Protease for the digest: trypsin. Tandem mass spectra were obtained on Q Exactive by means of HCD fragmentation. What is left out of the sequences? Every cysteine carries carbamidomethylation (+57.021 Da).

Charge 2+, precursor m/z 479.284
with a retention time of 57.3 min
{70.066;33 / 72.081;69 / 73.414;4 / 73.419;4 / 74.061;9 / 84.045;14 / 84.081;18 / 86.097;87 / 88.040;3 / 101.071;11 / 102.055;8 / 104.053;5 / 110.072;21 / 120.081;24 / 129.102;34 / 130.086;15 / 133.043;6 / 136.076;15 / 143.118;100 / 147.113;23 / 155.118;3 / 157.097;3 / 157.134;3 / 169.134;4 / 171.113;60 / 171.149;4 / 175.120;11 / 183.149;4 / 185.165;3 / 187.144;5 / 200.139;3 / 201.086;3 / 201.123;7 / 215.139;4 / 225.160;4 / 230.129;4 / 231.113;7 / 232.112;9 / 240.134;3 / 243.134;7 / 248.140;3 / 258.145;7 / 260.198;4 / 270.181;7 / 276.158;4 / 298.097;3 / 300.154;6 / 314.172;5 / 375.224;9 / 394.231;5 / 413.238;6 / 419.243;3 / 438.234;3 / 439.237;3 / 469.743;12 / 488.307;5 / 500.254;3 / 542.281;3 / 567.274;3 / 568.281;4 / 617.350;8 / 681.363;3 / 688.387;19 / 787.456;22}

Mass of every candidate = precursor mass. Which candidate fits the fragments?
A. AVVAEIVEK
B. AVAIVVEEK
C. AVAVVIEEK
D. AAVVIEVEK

Answer: A, AVVAEIVEK.

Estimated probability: 99%
Peak assignments:
y1: 147.113
y2: 276.158
y3: 375.224
y4: 488.307
y5: 617.350
y6: 688.387
y7: 787.456
y7²⁺: 394.231
b2: 171.113
b3: 270.181
y1-H2O: 129.102
y1-NH3: 130.086
y2-H2O: 258.145
a2: 143.118
internal AE: 201.086
internal EI-CO: 215.139
internal EI: 243.134
internal VAE: 300.154
internal AEI: 314.172
internal VAEI: 413.238
imm(V): 72.081
imm(E-H2O): 84.045
imm(K-NH3): 84.081
imm(L/I): 86.097
imm(E): 102.055